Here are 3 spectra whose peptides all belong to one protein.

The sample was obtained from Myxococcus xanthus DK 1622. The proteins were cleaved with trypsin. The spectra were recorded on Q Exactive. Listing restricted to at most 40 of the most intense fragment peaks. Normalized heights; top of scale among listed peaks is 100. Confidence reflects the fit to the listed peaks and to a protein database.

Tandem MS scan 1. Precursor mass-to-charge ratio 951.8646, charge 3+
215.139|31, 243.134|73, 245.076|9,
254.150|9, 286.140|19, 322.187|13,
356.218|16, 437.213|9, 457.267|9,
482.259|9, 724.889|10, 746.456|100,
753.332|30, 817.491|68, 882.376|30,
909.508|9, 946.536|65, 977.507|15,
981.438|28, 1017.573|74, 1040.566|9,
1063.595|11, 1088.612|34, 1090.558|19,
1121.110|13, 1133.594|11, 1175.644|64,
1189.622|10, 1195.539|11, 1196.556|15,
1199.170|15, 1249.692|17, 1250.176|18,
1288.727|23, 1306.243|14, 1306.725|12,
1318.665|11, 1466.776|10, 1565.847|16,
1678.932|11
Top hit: IELTGVDGVRPELSVLSAAEAPLFTLR
ID confidence: 0.99
Peaks accounted for: y6 = 746.456; y7 = 817.491; y8 = 946.536; y9 = 1017.573; y10 = 1088.612; y11 = 1175.644; y12 = 1288.727; y20++ = 1063.595; y21++ = 1121.110; y23++ = 1199.170; y24++ = 1249.692; y25++ = 1306.243; b2 = 243.134; b3 = 356.218; b4 = 457.267; b10 = 1040.566; b14 = 1466.776; b15 = 1565.847; b16 = 1678.932; b14-H2O++ = 724.889; a2 = 215.139

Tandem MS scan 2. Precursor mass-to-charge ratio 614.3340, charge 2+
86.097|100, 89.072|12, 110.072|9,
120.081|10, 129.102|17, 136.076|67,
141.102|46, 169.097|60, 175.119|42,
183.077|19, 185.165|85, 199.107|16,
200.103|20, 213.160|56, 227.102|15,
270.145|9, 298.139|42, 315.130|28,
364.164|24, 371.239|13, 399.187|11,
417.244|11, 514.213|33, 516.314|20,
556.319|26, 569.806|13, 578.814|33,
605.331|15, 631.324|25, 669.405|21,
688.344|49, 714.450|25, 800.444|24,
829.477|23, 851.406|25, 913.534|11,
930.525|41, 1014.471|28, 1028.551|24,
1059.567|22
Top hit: AQDLMLGQPVR
ID confidence: 0.90
Peaks accounted for: y1 = 175.119; y3 = 371.239; y5 = 556.319; y6 = 669.405; y7 = 800.444; y8 = 913.534; y9 = 1028.551; y10++ = 578.814; b2 = 200.103; b3 = 315.130; y10-H2O++ = 569.806; b2-NH3 = 183.077; p-H2O++ = 605.331; immonium L/I = 86.097
Looks chimeric with: IVYYGPGLC(cam)GK [z=2] - b2 = 213.160; y3 = 364.164; y6 = 631.324; y7 = 688.344; y8 = 851.406; y9 = 1014.471

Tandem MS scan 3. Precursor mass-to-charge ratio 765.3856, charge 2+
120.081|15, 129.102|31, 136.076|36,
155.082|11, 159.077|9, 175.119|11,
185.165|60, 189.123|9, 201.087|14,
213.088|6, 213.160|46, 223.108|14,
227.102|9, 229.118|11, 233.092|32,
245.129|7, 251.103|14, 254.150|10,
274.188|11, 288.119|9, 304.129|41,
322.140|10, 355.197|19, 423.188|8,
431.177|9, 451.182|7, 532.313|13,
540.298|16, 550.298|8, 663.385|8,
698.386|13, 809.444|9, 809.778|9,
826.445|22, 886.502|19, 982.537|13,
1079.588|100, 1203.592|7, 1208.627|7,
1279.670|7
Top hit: YSAEPGVYLFEVR
ID confidence: 0.99
Peaks accounted for: y1 = 175.119; y2 = 274.188; y4 = 550.298; y5 = 663.385; y6 = 826.445; y8 = 982.537; y9 = 1079.588; y9++ = 540.298; y10 = 1208.627; y11 = 1279.670; b2 = 251.103; b3 = 322.140; b4 = 451.182; b2-H2O = 233.092; b3-H2O = 304.129; a2 = 223.108; a4 = 423.188; int PG = 155.082; int SA = 159.077; int AE = 201.087; int EP = 227.102; int EV = 229.118; int PGV = 254.150; int SAE = 288.119; immonium F = 120.081; immonium Y = 136.076

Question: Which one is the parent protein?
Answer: Uncharacterized protein (MXAN_4912, Q1D2Q4).

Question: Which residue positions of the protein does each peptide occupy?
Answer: IELTGVDGVRPELSVLSAAEAPLFTLR (387-413), AQDLMLGQPVR (618-628), YSAEPGVYLFEVR (697-709).

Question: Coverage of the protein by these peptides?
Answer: 7% coverage, from 51 of 730 residues.